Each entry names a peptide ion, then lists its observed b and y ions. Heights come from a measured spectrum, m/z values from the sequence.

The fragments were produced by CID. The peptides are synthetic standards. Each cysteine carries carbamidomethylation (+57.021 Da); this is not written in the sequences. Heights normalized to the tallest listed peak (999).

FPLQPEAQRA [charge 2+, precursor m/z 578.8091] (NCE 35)
245.128	70	b2
246.156	20	y2
336.177	30	y6²⁺
358.213	60	b3
374.215	30	y3
445.252	70	y4
456.749	40	y8²⁺
486.271	320	b4
505.275	220	y9²⁺
534.285	80	b9²⁺
671.347	999	y6
712.366	30	b6
783.404	30	b7
799.406	180	y7
911.462	30	b8
912.490	140	y8

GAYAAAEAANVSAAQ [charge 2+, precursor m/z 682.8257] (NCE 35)
218.114	140	y2
289.151	110	y3
292.129	50	b3
363.166	70	b4
376.183	490	y4
434.203	180	b5
475.251	180	y5
505.241	300	b6
589.294	639	y6
634.283	929	b7
660.331	509	y7
705.320	410	b8
731.368	939	y8
776.357	679	b9
860.411	420	y9
890.400	190	b10
931.448	290	y10
989.469	999	b11
1002.485	190	y11
1073.522	90	y12
1076.501	320	b12
1147.538	200	b13
1218.575	719	b14

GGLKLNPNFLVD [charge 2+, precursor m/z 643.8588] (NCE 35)
233.113	40	y2
346.197	30	y3
356.229	40	b4
469.313	50	b5
471.264	150	b9²⁺
493.266	10	y4
527.806	410	b10²⁺
577.340	999	b11²⁺
583.356	220	b6
586.837	20	y10²⁺
704.361	170	y6
794.452	30	b8
818.404	50	y7
931.488	10	y8
941.520	110	b9
1054.604	160	b10